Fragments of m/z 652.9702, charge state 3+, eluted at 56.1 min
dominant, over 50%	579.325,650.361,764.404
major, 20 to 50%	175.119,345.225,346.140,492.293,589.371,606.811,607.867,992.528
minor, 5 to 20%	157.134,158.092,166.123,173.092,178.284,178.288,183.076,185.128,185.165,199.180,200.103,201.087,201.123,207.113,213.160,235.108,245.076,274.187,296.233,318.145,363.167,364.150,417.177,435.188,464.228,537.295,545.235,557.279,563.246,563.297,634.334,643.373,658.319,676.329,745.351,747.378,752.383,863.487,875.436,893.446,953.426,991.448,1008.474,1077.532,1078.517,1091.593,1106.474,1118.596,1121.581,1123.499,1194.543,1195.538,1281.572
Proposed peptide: EAYAQLSADDENASFAVR, probability 0.99
PTMs: none | Intensity explained: 63% | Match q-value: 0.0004 | Source protein: Phosphoenolpyruvate synthase (ppsA, P23538) | Residues: 110-127 | Taxon: Escherichia coli | Residues the ladder does not order: E1-A2
Fragment assignments: 175.119 -> y1, 274.187 -> y2, 345.225 -> y3, 492.293 -> y4, 579.325 -> y5, 650.361 -> y6, 764.404 -> y7, 893.446 -> y8, 1008.474 -> y9, 1123.499 -> y10, 1194.543 -> y11, 1281.572 -> y12, 201.087 -> b2, 364.150 -> b3, 435.188 -> b4, 563.246 -> b5, 676.329 -> b6, 158.092 -> y1-17, 747.378 -> y7-17, 875.436 -> y8-18, 991.448 -> y9-17, 1106.474 -> y10-17, 183.076 -> b2-18, 346.140 -> b3-18, 417.177 -> b4-18, 545.235 -> b5-18, 658.319 -> b6-18, 745.351 -> b7-18, 173.092 -> a2, 200.103 -> int AQ, 201.123 -> int LS, 207.113 -> int AY-28, 235.108 -> int AY, 245.076 -> int DE, 363.167 -> int YAQ, 1195.538 -> y11 13C

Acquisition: The sample is from Escherichia coli. Conditions of this sample: run type: fraction series; strain: K12; material: affinity pull-down eluate from cell lysate; genotype: SPA-tagged nusG; treatment: anti-FLAG pull-down, bait NusG; extract: sulfo-SDA crosslinked tryptic peptides, peptide size exclusion fraction; fraction: SEC fraction 10. Proteolytic enzyme: trypsin. These spectra were measured on Orbitrap Fusion Lumos.